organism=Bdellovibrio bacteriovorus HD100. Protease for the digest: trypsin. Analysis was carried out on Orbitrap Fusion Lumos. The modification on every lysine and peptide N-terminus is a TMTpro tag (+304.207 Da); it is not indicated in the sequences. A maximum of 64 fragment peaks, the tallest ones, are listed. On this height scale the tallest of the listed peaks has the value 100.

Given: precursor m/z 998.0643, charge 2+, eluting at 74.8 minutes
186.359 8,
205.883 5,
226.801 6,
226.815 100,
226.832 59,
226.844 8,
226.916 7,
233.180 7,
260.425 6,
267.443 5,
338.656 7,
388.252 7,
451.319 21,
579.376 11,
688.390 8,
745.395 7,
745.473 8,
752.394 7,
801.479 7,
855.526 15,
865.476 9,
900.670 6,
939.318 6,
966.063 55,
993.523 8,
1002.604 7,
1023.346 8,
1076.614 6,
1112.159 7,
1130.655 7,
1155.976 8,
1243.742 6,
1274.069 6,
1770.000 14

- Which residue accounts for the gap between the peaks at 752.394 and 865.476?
  A residue mass of 113.084, that of leucine or isoleucine (L/I), matches the observed gap of 113.082.

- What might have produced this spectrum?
  M[Oxidation]ATQIGAFYLQK
How sure: near certain
Other possibilities: n/a

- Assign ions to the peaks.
  451.319	y1
579.376	y2
855.526	y4
1002.604	y5
1130.655	y7
1243.742	y8
752.394	b4
865.476	b5
993.523	b7
688.390	b4-CH4SO
801.479	b5-CH4SO
966.063	precursor-CH4SO²⁺

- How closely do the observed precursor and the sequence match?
  Calc. m/z 998.0651, error -0.8 ppm.

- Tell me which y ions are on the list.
  y1, y2, y4, y5, y7 and y8.